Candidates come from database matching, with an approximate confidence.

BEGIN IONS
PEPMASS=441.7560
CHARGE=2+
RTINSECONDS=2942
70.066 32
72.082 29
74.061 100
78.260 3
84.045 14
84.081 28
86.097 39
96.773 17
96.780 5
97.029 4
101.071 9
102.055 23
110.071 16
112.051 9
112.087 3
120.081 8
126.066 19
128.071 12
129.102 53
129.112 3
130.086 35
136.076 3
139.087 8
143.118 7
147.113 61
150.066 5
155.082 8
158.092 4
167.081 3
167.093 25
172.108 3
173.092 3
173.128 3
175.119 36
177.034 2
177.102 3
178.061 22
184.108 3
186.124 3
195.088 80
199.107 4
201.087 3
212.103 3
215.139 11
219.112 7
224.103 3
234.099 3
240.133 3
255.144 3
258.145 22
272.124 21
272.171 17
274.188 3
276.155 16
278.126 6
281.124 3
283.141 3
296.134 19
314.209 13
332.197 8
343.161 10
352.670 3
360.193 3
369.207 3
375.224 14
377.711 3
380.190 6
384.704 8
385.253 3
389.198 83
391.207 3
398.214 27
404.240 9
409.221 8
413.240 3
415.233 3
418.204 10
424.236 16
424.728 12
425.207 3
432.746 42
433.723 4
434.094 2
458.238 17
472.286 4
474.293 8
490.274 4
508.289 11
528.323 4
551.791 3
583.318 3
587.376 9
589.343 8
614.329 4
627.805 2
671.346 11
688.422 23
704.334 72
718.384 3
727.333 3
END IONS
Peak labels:
- y1, 147.113
- y2, 276.155
- y3, 375.224
- y4, 474.293
- y5, 587.376
- y6, 688.422
- y7++, 413.240
- b2, 195.088
- b3, 296.134
- b4, 409.221
- b5, 508.289
- y1-H2O, 129.102
- y1-NH3, 130.086
- y2-H2O, 258.145
- y7-H2O++, 404.240
- b3-H2O, 278.126
- b4-H2O, 391.207
- b5-H2O, 490.274
- b6-H2O, 589.343
- b7-H2O, 718.384
- a2, 167.093
- precursor-H2O++, 432.746
- int TIV, 314.209
- immonium V, 72.082
- immonium T, 74.061
- immonium E-H2O, 84.045
- immonium K-NH3, 84.081
- immonium L/I, 86.097
- immonium E, 102.055
- immonium H, 110.071
First choice: GHTIVVEK [99%]
Calculated monoisotopic mass: 881.4971 Da; Cleavages seen: 7 of 7; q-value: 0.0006; Measured neutral mass: 881.497 Da; Termini: one end was not made by the enzyme; Residues the ladder does not order: none

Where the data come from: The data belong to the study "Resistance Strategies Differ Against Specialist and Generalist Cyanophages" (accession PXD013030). Conditions of this sample: organism: Synechococcus; treatment: cyanophage infection. Cleavage enzyme: trypsin. Recorded with HCD fragmentation (instrument: Q Exactive).